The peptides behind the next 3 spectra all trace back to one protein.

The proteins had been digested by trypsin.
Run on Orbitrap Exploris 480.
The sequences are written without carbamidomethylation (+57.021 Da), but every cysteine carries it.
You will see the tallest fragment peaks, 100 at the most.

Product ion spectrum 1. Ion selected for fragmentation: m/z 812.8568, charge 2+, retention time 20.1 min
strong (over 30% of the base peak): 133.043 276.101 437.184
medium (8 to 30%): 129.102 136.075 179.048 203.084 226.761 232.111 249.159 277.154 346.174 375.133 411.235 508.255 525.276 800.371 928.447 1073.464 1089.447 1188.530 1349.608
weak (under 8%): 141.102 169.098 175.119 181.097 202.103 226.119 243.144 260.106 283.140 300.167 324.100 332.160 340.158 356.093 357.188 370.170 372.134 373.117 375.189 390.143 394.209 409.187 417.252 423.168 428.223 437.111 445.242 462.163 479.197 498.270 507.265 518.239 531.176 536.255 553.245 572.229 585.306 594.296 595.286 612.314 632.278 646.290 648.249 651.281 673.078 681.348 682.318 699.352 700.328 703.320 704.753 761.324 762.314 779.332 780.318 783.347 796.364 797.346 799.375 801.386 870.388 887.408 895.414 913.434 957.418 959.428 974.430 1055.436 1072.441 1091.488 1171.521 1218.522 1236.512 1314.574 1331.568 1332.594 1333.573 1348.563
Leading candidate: LYCVDSSPANKNPC (99%)
Peak identities:
276.10	y2
437.18	b3
133.04	imm C(cam)
249.16	a2
800.37	y7
525.28	PANKN internal
136.08	imm Y
1349.61	b12
179.05	y1
411.24	PANK internal
375.13	CVD internal
232.11	CV-CO internal
277.15	b2
508.26	a4
1188.53	y11
243.14	NK internal
887.41	y8
783.35	y7-NH3
324.10	YC internal
518.24	y4
390.14	y3
260.11	CV internal
1332.59	b12-NH3
283.14	PAN internal
974.43	y9
1072.44	y10-NH3
1348.56	y12
169.10	PA internal
536.26	b4
409.19	a3
373.12	y3-NH3
632.28	y5
141.10	PA-CO internal
957.42	y9-NH3
651.28	b5
357.19	NKN internal
423.17	YCV internal
703.32	y6
372.13	y3-H2O
428.22	ANKN internal
370.17	SPAN internal
462.16	CVDS internal

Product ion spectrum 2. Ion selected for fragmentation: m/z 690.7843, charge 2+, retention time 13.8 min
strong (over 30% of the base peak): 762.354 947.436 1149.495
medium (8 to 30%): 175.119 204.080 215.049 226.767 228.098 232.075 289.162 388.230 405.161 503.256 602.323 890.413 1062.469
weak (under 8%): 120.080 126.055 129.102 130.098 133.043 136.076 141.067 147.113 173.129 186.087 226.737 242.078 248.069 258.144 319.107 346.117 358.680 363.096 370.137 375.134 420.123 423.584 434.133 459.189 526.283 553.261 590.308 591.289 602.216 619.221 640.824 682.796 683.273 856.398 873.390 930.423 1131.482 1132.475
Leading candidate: ACSN[+0.9840]GQCVDVNR (99%)
Peak identities:
1149.50	y10
947.44	y8
762.35	y6
232.08	b2
503.26	y4
1062.47	y9
388.23	y3
602.32	y5
890.41	y7
204.08	a2
289.16	y2
175.12	y1
133.04	imm C(cam)
1132.48	y10-NH3
1131.48	y10-H2O
873.39	y7-NH3
434.13	b4
363.10	CSN[+0.9840] internal
186.09	GQ internal
319.11	b3
248.07	CS internal
619.22	b6
375.13	CVD internal
346.12	GQC internal

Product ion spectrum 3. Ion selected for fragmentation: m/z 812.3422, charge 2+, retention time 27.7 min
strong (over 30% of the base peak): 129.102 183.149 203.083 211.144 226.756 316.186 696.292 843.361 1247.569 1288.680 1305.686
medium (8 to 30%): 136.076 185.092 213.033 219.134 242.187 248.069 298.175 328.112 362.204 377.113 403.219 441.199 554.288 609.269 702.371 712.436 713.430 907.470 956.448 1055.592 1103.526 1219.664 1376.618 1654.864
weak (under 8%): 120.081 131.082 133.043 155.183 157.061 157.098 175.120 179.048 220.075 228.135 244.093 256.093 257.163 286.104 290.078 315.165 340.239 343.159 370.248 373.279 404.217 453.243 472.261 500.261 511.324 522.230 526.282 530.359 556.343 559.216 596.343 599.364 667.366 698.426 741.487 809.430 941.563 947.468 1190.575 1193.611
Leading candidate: SCEGSFLFSSCSQK (99%)
Peak identities:
843.36	y7
696.29	y6
129.10	y1-H2O
1247.57	y11
956.45	y8
248.07	b2
1103.53	y9
1376.62	y12
609.27	y5
377.11	b3
362.20	y3
522.23	y4
220.08	a2
133.04	imm C(cam)
120.08	imm F

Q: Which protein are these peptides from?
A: Snake venom metalloproteinase (A0A1L8D5X9, Bothrops atrox).

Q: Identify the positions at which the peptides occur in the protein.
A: SCEGSFLFSSCSQK (365-378), LYCVDSSPANKNPC (560-573), ACSNGQCVDVNR (598-609).

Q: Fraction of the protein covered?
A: That is 40 of 611 residues, so 7%.